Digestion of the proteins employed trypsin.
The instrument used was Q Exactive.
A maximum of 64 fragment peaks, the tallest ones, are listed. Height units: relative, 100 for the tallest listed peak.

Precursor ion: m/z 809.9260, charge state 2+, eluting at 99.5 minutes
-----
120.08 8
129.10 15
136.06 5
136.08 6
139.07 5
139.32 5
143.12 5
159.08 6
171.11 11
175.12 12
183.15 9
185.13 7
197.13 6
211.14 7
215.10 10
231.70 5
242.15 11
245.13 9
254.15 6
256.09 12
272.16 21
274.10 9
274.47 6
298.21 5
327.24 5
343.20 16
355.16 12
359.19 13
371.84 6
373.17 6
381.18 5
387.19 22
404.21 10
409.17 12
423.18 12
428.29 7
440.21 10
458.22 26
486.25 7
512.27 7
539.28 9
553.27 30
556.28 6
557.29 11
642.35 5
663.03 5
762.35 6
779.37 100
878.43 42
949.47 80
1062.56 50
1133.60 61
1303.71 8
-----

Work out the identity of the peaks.
175.12 is y1 +R; 553.27 is y5; 779.37 is y7 +PE; 878.43 is y8 +V; 949.47 is y9 +A; 1062.56 is y10 +I; 1133.60 is y11 +A; 1303.71 is y13 +GL; 215.10 is b2 +VD; 373.17 is b4 +TG; 486.25 is b5 +L; 557.29 is b6 +A; 762.35 is y7-NH3; 355.16 is b4-H2O; 539.28 is b6-H2O; 143.12 is GL-CO internal; 159.08 is TG internal; 171.11 is GL internal; 185.13 is LA internal; 197.13 is VP internal; 242.15 is GLA internal; 254.15 is TGL-H2O internal; 256.09 is DTG-H2O internal; 272.16 is TGL internal; 274.10 is DTG internal; 298.21 is LAI internal; 343.20 is TGLA internal; 387.19 is DTGL internal; 136.08 is imm(Y)

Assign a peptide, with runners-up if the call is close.
#1 VDTGLAIAVPEGTYGR | 98%

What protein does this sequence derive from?
Deoxyuridine 5'-triphosphate nucleotidohydrolase (AFUA_1G02890, Q4WKD1, Aspergillus fumigatus), residues 153 to 168 (shared; other genes: 1).

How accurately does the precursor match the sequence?
The calculated m/z comes out at 809.9254, for an error of +0.7 ppm.

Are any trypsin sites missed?
Missed sites: 0.